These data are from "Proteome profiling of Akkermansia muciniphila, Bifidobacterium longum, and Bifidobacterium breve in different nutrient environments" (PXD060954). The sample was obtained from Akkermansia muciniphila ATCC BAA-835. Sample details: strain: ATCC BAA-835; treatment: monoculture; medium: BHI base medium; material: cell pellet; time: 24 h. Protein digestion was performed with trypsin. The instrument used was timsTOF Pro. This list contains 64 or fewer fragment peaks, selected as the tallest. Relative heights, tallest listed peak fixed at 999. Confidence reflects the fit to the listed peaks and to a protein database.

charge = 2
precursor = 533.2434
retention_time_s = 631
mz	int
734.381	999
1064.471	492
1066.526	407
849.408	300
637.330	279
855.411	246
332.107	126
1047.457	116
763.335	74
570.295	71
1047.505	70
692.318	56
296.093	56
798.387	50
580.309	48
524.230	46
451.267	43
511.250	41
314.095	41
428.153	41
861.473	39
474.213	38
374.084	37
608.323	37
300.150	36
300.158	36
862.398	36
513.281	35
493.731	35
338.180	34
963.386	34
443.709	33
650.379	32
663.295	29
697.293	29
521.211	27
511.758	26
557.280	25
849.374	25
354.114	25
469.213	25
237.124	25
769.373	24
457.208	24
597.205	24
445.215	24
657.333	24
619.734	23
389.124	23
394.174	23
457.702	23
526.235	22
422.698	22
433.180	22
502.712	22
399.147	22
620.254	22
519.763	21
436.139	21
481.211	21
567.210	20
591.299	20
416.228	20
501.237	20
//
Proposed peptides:
1. TDDPGEIYR	confident, 99%
PTMs: none
Calculated mass: 1064.4775 Da
Precursor error: -4.9 ppm
Cleavages seen: 6 of 8
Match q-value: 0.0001
Organism: Akkermansia muciniphila
Measured neutral mass: 1064.472 Da
Residues the ladder does not order: T1-D2, Y8-R9
Peak annotations: 338.180 = y2; 451.267 = y3; 580.309 = y4; 637.330 = y5; 734.381 = y6; 849.408 = y7; 332.107 = b3; 474.213 = y8-NH3++; 314.095 = b3-H2O